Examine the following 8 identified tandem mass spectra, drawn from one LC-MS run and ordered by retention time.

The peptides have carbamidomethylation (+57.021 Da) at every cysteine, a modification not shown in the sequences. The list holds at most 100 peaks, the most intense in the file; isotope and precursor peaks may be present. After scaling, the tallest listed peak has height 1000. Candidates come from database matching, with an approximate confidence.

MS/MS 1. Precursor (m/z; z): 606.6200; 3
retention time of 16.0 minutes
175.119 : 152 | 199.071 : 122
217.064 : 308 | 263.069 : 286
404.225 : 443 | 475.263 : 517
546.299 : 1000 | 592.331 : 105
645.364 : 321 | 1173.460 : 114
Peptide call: M[Oxidation]DQDEPRGEVVAAGATR
Estimated confidence: highly likely
Elemental formula: C72H120N24O29S
Monoisotopic mass: 1816.8374 Da
From protein: Preprotein translocase subunit SecE (secE, A0ACD4B3L8)
Order taken from the database: M1-D2, Q3-E5, P6-V10, G14-T16
Peak assignments: y1 (175.119), b2-CH4SO (199.071), b2 (263.069), y4 (404.225), y5 (475.263), y6 (546.299), y12 2+ (592.331), y7 (645.364)

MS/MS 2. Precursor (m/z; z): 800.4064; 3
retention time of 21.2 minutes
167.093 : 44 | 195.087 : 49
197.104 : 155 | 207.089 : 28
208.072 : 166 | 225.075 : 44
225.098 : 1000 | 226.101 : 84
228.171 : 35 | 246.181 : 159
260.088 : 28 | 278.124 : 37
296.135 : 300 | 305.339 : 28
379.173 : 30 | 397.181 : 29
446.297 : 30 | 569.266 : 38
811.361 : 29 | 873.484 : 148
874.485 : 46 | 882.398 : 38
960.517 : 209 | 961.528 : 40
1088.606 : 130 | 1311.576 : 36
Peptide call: SHATTANAGASGDAVKSPMQATVVK
Estimated confidence: highly likely
Elemental formula: C99H167N31O36S
Monoisotopic mass: 2398.1911 Da
Order taken from the database: S1-H2, T5-A6, N7-G9, S11-V15, P18-A21, T22-V23, V24-K25
Peak assignments: a2 (197.104), b2-H2O (207.089), b2 (225.098), b2 M+1 (226.101), y2-H2O (228.171), y2 (246.181), SGD internal (260.088), b3-H2O (278.124), b3 (296.135), b4-H2O (379.173), b4 (397.181), y4 (446.297), b6 (569.266), b9 (811.361), y8 (873.484), y8 M+1 (874.485), b10 (882.398), y9 (960.517), y9 M+1 (961.528), y10 (1088.606), b15 (1311.576)

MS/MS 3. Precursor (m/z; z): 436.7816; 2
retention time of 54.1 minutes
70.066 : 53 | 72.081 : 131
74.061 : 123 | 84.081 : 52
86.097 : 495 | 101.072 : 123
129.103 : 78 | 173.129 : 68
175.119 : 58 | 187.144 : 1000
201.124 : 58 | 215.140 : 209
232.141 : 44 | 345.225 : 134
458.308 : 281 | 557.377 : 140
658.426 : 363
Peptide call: TLTVLIGR
Estimated confidence: almost certain
Elemental formula: C39H73N11O11
Monoisotopic mass: 871.5491 Da
Order taken from the database: T1-L2
Peak assignments: imm V (72.081), a1 (74.061), imm L/I (86.097), TV-CO internal (173.129), y1 (175.119), a2 (187.144), TV internal (201.124), b2 (215.140), y2 (232.141), y3 (345.225), y4 (458.308), y5 (557.377), y6 (658.426)

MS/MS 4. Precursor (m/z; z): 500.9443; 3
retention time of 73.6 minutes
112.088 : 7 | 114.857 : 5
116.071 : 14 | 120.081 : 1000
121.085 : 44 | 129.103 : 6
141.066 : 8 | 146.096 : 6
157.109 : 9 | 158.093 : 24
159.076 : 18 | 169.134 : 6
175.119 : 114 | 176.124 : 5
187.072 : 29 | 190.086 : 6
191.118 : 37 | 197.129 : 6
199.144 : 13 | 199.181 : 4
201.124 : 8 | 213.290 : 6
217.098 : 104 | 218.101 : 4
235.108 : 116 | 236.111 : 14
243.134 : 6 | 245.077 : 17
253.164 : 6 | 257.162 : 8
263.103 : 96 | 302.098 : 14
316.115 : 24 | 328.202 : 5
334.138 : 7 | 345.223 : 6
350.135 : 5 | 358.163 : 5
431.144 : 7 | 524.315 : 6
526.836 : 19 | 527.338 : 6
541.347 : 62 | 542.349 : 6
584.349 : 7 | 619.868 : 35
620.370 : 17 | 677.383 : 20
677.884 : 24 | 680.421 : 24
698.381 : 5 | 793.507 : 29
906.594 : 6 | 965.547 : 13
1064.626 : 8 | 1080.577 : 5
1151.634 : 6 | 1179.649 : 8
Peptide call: FDADELLRPVAVR
Estimated confidence: highly likely
Elemental formula: C67H109N19O20
Monoisotopic mass: 1499.8096 Da
Order taken from the database: E5-R8, P9-V10, A11-V12
Peak assignments: imm R-NH3 (112.088), imm F (120.081), imm F M+1 (121.085), y1-H2O (157.109), y1-NH3 (158.093), DA-CO internal (159.076), PV-CO internal (169.134), y1 (175.119), y1 M+1 (176.124), DA internal (187.072), PV internal (197.129), a2 (235.108), a2 M+1 (236.111), EL internal (243.134), DE internal (245.077), y2-NH3 (257.162), b2 (263.103), DAD internal (302.098), ADE internal (316.115), y3-NH3 (328.202), b3 (334.138), y3 (345.223), DEL internal (358.163), DADE internal (431.144), y5-NH3 (524.315), y9 2+ (526.836), y9 2+ M+1 (527.338), y5 (541.347), y5 M+1 (542.349), y10 2+ (584.349), y11 2+ (619.868), y11 2+ M+1 (620.370), y12 2+ (677.383), y12 2+ M+1 (677.884), y6-NH3 (680.421), y7-NH3 (793.507), y8-NH3 (906.594)

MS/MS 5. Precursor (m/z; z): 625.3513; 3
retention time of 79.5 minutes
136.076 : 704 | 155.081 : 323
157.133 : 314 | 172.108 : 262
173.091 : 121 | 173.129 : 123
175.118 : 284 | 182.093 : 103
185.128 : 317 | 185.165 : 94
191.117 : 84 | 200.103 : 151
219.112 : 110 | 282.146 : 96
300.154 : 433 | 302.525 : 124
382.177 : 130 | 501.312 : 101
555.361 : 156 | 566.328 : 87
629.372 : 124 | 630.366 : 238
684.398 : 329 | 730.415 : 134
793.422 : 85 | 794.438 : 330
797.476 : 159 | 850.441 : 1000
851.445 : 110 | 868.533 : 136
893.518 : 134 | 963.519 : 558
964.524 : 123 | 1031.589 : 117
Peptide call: QAVLTALDVLGYERPTK
Estimated confidence: highly likely
Elemental formula: C84H140N22O26
Monoisotopic mass: 1873.0309 Da
Order taken from the database: Q1-A2, V3-V9, R14-K17
Peak assignments: imm Y (136.076), TA-H2O internal (155.081), AL-CO internal (157.133), a2 (172.108), TA internal (173.091), b2-H2O (182.093), AL internal (185.128), b2 (200.103), b3-NH3 (282.146), ALD internal (300.154), y4 (501.312), b6-H2O (566.328), y5 (630.366), y6 (793.422), b8-H2O (794.438), y7 (850.441), y7 M+1 (851.445), b9-H2O (893.518), y8 (963.519), y8 M+1 (964.524)

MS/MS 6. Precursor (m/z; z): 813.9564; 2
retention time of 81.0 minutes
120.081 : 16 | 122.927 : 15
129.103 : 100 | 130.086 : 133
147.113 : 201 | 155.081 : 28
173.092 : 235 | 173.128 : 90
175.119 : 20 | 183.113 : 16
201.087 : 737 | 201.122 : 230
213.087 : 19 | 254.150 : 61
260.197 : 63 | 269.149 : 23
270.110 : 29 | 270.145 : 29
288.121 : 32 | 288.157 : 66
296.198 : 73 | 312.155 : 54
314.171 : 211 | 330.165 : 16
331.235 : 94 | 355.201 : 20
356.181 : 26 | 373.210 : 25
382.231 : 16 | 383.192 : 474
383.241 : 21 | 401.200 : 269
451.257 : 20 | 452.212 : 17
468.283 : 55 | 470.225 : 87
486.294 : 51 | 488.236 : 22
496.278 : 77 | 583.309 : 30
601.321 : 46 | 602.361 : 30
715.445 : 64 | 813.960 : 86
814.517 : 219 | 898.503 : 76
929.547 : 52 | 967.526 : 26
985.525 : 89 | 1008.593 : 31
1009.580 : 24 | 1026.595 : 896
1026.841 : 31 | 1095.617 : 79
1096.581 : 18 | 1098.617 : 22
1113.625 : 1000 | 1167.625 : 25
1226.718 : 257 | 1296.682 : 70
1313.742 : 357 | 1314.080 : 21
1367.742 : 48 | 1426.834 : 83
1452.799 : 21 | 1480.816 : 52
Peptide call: AELSISPDVIRDALK
Estimated confidence: almost certain
Elemental formula: C71H123N19O24
Monoisotopic mass: 1625.8988 Da
From protein: F0F1 ATP synthase subunit alpha (atpA, A0ACD4B1R8)
Order taken from the database: A1-E2, D8-V9, R11-D12
Peak assignments: y1-H2O (129.103), y1-NH3 (130.086), y1 (147.113), a2 (173.092), LS-CO internal (173.128), LS-H2O internal (183.113), b2 (201.087), LS internal (201.122), PD internal (213.087), y2 (260.197), SIS-H2O internal (270.145), SIS internal (288.157), PDV internal (312.155), b3 (314.171), ELS internal (330.165), y3 (331.235), a4 (373.210), b4-H2O (383.192), b4 (401.200), b5-H2O (496.278), b6-H2O (583.309), b6 (601.321), y5 (602.361), y6 (715.445), prec 2+ (813.960), y8 (929.547), y9-H2O (1008.593), y9-NH3 (1009.580), y9 (1026.595), y10-H2O (1095.617), y10-NH3 (1096.581), y10 (1113.625), y11 (1226.718), b12 (1296.682), y12 (1313.742), b13 (1367.742), y13 (1426.834), a14 (1452.799), b14 (1480.816)

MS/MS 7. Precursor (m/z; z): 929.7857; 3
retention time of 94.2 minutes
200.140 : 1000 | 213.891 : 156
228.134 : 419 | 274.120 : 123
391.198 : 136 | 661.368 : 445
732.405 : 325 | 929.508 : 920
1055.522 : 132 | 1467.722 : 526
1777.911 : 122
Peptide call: NLYSLYQEAHTPWEWHAPIFER
Estimated confidence: highly likely
Elemental formula: C132H179N33O35
Monoisotopic mass: 2786.3241 Da
Order taken from the database: N1-L2, S4-T11, P12-H16, P18-R22
Peak assignments: a2 (200.140), b2 (228.134), b3 (391.198), y5 (661.368), y6 (732.405), y11 (1467.722)

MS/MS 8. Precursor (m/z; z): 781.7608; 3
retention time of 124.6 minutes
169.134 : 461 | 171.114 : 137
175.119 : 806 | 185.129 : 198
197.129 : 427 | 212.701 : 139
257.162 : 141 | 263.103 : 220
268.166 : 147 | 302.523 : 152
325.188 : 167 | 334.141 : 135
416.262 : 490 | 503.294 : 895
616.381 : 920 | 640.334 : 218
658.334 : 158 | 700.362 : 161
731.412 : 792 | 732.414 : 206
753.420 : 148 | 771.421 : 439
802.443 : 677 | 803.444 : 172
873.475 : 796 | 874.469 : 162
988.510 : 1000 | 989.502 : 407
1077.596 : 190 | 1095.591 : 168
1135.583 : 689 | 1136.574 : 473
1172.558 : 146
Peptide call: LADGSLTLPVAGIFDAADISAAVR
Estimated confidence: almost certain
Elemental formula: C104H171N27O34
Monoisotopic mass: 2342.2482 Da
Order taken from the database: L1-A2, D3-T7, P9-G12, A21-V23
Peak assignments: PV-CO internal (169.134), VA internal (171.114), y1 (175.119), b2 (185.129), PV internal (197.129), y2-NH3 (257.162), FD internal (263.103), PVA internal (268.166), PVAG internal (325.188), FDA internal (334.141), y4 (416.262), y5 (503.294), y6 (616.381), b7-H2O (640.334), b7 (658.334), y7 (731.412), y7 M+1 (732.414), b8-H2O (753.420), b8 (771.421), y8 (802.443), y8 M+1 (803.444), y9 (873.475), y10 (988.510), b12-H2O (1077.596), b12 (1095.591), y11 (1135.583)

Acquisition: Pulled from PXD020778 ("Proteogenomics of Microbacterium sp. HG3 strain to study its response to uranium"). The sample analysed here came from Microbacterium sp. Sample details: strain: HG3. Proteins were cut into peptides with trypsin. MS used: Q Exactive HF.